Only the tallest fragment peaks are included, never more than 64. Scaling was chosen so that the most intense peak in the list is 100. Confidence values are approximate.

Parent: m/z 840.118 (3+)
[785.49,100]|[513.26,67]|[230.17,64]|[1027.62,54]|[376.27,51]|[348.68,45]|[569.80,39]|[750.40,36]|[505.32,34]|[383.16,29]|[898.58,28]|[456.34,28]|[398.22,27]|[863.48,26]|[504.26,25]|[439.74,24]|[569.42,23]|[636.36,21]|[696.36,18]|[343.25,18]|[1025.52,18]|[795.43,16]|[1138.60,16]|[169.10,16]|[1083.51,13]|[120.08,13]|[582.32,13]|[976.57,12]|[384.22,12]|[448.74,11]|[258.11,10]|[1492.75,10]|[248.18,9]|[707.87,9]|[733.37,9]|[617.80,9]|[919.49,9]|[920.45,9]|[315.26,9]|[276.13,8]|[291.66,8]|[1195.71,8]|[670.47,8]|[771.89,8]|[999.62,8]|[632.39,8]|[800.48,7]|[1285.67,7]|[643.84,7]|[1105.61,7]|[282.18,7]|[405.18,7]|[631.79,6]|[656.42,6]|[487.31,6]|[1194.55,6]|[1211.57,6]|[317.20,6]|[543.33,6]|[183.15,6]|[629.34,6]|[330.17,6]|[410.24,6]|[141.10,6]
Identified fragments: 120.08 [F immonium], 230.17 [whole tag], 258.11 [internal QE], 276.13 [internal FQ], 291.66 [b3^2], 330.17 [internal VTE], 348.68 [b4^2], 376.27 [y1], 398.22 [b5^2], 405.18 [internal FQE], 439.74 [b6-H2O^2], 448.74 [b6^2], 487.31 [y2-H2O], 504.26 [b7-H2O^2], 505.32 [y2], 513.26 [b7^2], 569.80 [b8^2], 582.32 [b3], 636.36 [y3], 696.36 [b4], 733.37 [y4-NH3], 750.40 [y4], 771.89 [b11^2], 795.43 [b5], 863.48 [y5], 976.57 [y6], 1025.52 [b7], 1105.61 [y7], 1138.60 [b8], 1285.67 [b9]
Best hit: [TMT6plex]-TNHNVTELFQELLNMEK[TMT6plex]
Certainty: 99%
Mods: a TMT 6/10/11-plex tag on the N-terminus and a TMT 6/10/11-plex tag on K17
Elemental formula: C105[13C]8H182N26[15N]2O34S
Theoretical neutral mass: 2517.3303 Da
Intensity explained: 57%
Backbone bonds with an ion: 14 of 16
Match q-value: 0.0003
Neutral mass: 2517.332 Da
Order not fixed by the main ion series: T1-H3

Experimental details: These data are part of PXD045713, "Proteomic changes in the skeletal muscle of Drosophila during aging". The analysed material came from Drosophila melanogaster. The protease here was trypsin. Spectra were acquired by HCD fragmentation; the instrument was Orbitrap Fusion.